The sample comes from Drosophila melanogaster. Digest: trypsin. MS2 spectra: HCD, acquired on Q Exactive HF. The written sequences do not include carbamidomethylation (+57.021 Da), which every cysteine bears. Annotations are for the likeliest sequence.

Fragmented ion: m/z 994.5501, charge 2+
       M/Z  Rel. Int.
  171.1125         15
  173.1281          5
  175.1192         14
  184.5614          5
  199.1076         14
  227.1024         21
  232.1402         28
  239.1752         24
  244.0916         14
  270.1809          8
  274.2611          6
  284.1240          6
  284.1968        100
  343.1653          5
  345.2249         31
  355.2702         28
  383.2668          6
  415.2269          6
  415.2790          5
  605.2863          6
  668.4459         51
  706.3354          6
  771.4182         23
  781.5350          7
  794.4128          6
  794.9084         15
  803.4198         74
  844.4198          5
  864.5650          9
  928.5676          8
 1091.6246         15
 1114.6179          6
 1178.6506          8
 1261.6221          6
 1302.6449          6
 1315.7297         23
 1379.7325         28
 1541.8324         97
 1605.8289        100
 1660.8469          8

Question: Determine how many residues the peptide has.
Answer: Residues: 19.

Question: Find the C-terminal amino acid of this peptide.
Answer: Arginine, i.e. R.

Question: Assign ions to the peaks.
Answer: 171.1125 b2, 175.1192 y1, 199.1076 internal PE-CO, 227.1024 internal PE, 232.1402 y2, 244.0916 internal EGG, 270.1809 internal GLV, 284.1240 internal PEG, 284.1968 b3, 345.2249 y3, 355.2702 a4, 383.2668 b4, 668.4459 y6, 771.4182 y15-CH4SO^2, 781.5350 y7, 794.4128 y15-H2O^2, 794.9084 y15-NH3^2, 803.4198 y15^2, 864.5650 y8-CH4SO, 928.5676 y8, 1091.6246 y9, 1178.6506 y10, 1302.6449 b13-H2O, 1315.7297 y13-CH4SO, 1379.7325 y13, 1541.8324 y15-CH4SO, 1605.8289 y15

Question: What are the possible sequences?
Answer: LGLVPEGGSSYM[Oxidation]LPLILGR
Chance of being right: 0.99

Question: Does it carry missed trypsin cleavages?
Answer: No missed sites.

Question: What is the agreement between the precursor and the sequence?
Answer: Expected m/z 994.5479; deviation +2.2 ppm.

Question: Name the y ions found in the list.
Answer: y1, y2, y3, y6, y7, y8, y9, y10, y13 and y15.

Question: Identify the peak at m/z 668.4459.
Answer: The peak at m/z 668.4459 is y6: the last 6 residues (PLILGR), charge 1+.